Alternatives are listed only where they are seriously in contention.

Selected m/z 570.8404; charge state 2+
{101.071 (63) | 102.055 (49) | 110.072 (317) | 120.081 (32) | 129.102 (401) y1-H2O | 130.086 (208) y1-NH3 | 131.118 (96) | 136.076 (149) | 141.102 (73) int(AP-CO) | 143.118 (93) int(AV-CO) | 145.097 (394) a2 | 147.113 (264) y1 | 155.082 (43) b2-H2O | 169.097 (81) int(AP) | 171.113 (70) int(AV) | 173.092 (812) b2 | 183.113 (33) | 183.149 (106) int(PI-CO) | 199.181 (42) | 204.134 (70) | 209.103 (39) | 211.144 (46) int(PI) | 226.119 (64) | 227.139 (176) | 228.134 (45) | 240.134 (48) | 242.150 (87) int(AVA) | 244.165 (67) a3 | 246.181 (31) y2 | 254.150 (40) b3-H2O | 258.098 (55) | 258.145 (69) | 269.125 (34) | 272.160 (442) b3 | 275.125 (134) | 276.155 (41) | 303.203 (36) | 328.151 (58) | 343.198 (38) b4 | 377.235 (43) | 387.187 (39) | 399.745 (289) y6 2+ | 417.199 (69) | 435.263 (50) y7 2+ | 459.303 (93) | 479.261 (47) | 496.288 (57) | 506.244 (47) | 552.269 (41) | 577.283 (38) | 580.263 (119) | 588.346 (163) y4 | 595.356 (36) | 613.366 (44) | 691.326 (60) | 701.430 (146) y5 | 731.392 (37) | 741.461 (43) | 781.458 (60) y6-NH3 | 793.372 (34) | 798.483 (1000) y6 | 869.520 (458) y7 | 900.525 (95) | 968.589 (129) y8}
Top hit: TAVAPIE(+57.02)RVK - 40%
Precursor neutral mass: 1139.666 Da

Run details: This one is from Mus musculus. The sample: fraction: SAX fraction pH 11. The protease here was trypsin. Acquired with HCD fragmentation.